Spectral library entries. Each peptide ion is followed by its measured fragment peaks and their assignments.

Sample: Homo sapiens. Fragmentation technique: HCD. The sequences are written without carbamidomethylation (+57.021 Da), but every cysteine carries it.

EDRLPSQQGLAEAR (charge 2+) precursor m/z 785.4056
110.072 (int. 2)
112.088 (int. 1) immonium R-NH3
115.088 (int. 2)
120.081 (int. 2)
158.093 (int. 3) y1-NH3
175.120 (int. 20) y1
183.150 (int. 4) int(LP-CO)
198.050 (int. 2)
205.037 (int. 2)
211.145 (int. 4) int(LP)
225.100 (int. 2)
229.130 (int. 3) y2-NH3
246.133 (int. 4)
246.157 (int. 74) y2
286.237 (int. 2)
366.143 (int. 6)
375.201 (int. 4) y3
384.153 (int. 11) b3-NH3
389.286 (int. 3)
401.179 (int. 19) b3
424.711 (int. 2)
441.213 (int. 3) int(PSQQ)
446.236 (int. 5) y4
497.237 (int. 3) b4-NH3
512.739 (int. 3)
514.263 (int. 5) b4
520.248 (int. 3)
528.776 (int. 47) y10++
585.319 (int. 100) y11++
595.290 (int. 10)
596.310 (int. 29)
604.291 (int. 44)
606.269 (int. 4)
607.304 (int. 5)
608.266 (int. 14)
609.778 (int. 5)
611.266 (int. 4)
615.284 (int. 18)
616.342 (int. 14) y6
619.253 (int. 5)
623.761 (int. 4)
627.248 (int. 6)
635.247 (int. 4)
663.370 (int. 84) y12++
696.244 (int. 4)
720.883 (int. 48) y13++
744.403 (int. 13) y7
750.722 (int. 10)
751.056 (int. 16)
751.385 (int. 12)
776.400 (int. 68) parent-H2O++
776.898 (int. 93) parent-NH3++
959.497 (int. 16) y9
1056.546 (int. 48) y10
1169.645 (int. 29)
1195.611 (int. 4) b11
1296.664 (int. 4) a12
1324.665 (int. 34) b12
1395.694 (int. 10) b13
1413.698 (int. 5)
Match confidence: secure, 99%

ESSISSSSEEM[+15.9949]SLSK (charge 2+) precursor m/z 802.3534
114.808 (int. 3)
129.102 (int. 9) y1-H2O
130.086 (int. 6) y1-NH3
153.067 (int. 4)
155.118 (int. 13)
171.076 (int. 7)
173.128 (int. 37) int(SI-CO)
181.060 (int. 36)
183.113 (int. 5) int(SI-H2O)
187.289 (int. 4)
199.070 (int. 21) b2-H2O
201.123 (int. 14) int(SI)
217.082 (int. 11) b2
234.086 (int. 12)
234.145 (int. 27) y2
240.097 (int. 9)
242.273 (int. 5)
244.093 (int. 10)
250.082 (int. 43)
261.156 (int. 5)
268.093 (int. 41)
270.144 (int. 9) int(SSI-H2O)
286.103 (int. 87) b3-H2O
288.155 (int. 6) int(SSI)
294.117 (int. 10)
294.947 (int. 7)
304.114 (int. 29) b3
316.099 (int. 13)
335.170 (int. 12)
353.183 (int. 47)
361.453 (int. 6)
371.193 (int. 38)
373.207 (int. 13)
381.176 (int. 12)
389.199 (int. 6)
399.187 (int. 35) b4-H2O
420.095 (int. 6)
426.196 (int. 12)
434.261 (int. 26) y4
468.208 (int. 9)
477.224 (int. 13)
480.657 (int. 7)
486.217 (int. 22) b5-H2O
549.251 (int. 7)
581.295 (int. 14) y5
646.337 (int. 10) y6-CH4SO
690.202 (int. 7)
862.412 (int. 13) y8-CH4SO
926.410 (int. 23) y8
935.477 (int. 7)
938.538 (int. 8)
949.444 (int. 24) y9-CH4SO
1013.452 (int. 37) y9
1036.479 (int. 36) y10-CH4SO
1100.486 (int. 45) y10
1105.511 (int. 9)
1123.516 (int. 57) y11-CH4SO
1187.516 (int. 100) y11
Match confidence: secure, 99%